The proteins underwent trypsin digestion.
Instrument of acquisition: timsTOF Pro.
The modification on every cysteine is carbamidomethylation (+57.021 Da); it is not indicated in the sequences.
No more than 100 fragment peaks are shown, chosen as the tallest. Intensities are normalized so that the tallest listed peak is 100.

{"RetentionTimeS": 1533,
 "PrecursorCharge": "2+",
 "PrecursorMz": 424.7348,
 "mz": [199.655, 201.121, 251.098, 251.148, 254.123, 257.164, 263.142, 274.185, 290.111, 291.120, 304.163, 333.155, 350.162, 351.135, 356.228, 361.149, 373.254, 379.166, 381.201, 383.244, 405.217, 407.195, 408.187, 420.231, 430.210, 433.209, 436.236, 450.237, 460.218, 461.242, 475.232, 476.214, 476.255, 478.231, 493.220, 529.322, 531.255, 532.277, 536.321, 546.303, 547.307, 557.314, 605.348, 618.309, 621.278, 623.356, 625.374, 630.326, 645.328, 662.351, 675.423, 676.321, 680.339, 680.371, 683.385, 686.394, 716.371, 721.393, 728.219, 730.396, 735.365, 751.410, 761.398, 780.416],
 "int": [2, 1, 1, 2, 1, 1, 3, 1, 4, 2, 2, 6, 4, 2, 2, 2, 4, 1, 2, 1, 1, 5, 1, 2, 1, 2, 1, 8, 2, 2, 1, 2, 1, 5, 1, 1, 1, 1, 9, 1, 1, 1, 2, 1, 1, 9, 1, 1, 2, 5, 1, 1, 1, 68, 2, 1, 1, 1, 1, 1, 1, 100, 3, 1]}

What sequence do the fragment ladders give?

The precursor at m/z 424.7348, charge 2+, has a neutral mass of 847.455 Da.

y series, C-terminal end first, starting from the mass of water plus a proton (19.018):
y2 274.185: +255.167 = a gap that fits R + V (order open)
y3 373.254: +99.069 = V
y4 536.321: +163.067 = Y
y5 623.356: +87.035 = S
y6 680.371: +57.015 = G
y7 751.410: +71.039 = A
Interval from the last y ion to the full peptide (MH+): 97.05 = P

So far the sequence reads PAGSYV<gap 255.167>, with masses in place of the unread parts.

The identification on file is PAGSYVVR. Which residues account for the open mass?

VR weighs 255.170, for the gap of 255.167.
Calculated mass 847.455 Da; observed 847.455 Da.

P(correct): 99%
Fragment assignments: y2-NH3 (257.16), y2 (274.19), y3-NH3 (356.23), y3 (373.25), int GSYV (407.20), b5 (476.21), y4 (536.32), y5-H2O (605.35), y5 (623.36), y6-H2O (662.35), y6 (680.37), y7 (751.41)